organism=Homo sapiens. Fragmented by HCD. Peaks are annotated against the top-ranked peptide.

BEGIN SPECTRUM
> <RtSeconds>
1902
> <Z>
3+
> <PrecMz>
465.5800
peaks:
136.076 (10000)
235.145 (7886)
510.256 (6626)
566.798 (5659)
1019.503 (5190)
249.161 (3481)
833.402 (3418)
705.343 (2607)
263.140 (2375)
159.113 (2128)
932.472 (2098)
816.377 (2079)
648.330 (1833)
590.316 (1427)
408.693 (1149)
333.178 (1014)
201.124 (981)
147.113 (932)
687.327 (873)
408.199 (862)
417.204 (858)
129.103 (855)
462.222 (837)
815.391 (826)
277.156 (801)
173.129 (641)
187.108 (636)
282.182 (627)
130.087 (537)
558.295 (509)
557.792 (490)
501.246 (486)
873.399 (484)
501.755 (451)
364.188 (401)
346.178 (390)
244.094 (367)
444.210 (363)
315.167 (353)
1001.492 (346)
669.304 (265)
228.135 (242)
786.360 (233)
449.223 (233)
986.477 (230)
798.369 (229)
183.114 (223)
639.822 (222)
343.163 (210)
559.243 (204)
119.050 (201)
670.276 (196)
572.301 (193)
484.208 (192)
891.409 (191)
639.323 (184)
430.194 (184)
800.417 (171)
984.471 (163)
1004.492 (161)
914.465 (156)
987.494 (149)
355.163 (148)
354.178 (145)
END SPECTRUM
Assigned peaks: y1 (147.113) | y3 (333.178) | y4 (462.222) | y5 (590.316) | y6 (705.343) | y7 (833.402) | y7++ (417.204) | y8 (932.472) | y9 (1019.503) | y9++ (510.256) | y10++ (566.798) | y11++ (648.330) | b2 (263.140) | y1-H2O (129.103) | y1-NH3 (130.087) | y3-H2O (315.167) | y4-H2O (444.210) | y5-H2O (572.301) | y6-H2O (687.327) | y7-H2O (815.391) | y7-NH3 (816.377) | y7-H2O++ (408.199) | y7-NH3++ (408.693) | y8-H2O (914.465) | y9-H2O (1001.492) | y9-H2O++ (501.246) | y10-H2O++ (557.792) | y11-H2O++ (639.323) | y11-NH3++ (639.822) | a2 (235.145) | int SV-CO (159.113) | int IS-CO (173.129) | int IS-H2O (183.114) | int SV (187.108) | int IS (201.124) | int VQ (228.135) | int QD (244.094) | int YI-CO (249.161) | int YI (277.156) | int VQD (343.163) | int YIS-H2O (346.178) | int YIS (364.188) | int SVQD (430.194) | immonium Y (136.076) | y10-H2O++ isotope (558.295)
What it could be: {"VYISVQDKEGEK": "99%"}
Theoretical neutral mass: 1393.7089 Da
Backbone bonds with an ion: 10 of 11